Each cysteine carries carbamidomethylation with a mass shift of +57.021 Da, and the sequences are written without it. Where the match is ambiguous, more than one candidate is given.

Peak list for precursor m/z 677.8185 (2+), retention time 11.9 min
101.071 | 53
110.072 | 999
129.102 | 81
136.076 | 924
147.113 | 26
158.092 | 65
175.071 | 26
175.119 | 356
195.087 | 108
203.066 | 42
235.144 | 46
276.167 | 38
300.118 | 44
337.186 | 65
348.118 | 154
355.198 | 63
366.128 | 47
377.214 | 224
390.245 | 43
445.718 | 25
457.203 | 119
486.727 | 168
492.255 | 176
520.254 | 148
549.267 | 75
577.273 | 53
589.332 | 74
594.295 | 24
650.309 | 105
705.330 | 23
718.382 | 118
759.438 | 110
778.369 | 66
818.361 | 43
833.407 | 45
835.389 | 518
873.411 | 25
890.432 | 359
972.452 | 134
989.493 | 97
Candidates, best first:
1. Q[Ammonia-loss]GTIHGQTGDTTR (70%)
Ion assignments:
- y1, 175.119
- y2, 276.167
- y3, 377.214
- y5, 549.267
- y6, 650.309
- y7, 778.369
- y8, 835.389
- y9, 972.452
- y9²⁺, 486.727
- b5, 520.254
- b6, 577.273
- b7, 705.330
- y1-NH3, 158.092
- y8-NH3, 818.361
- a5, 492.255
- int(HG), 195.087
- imm Q, 101.071
- imm H, 110.072

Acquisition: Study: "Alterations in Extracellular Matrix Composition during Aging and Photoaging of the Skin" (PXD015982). Origin (species): Homo sapiens. Experimental condition: material: skin, hip. Peptides were generated by digestion with trypsin. MS used: LTQ Orbitrap Velos.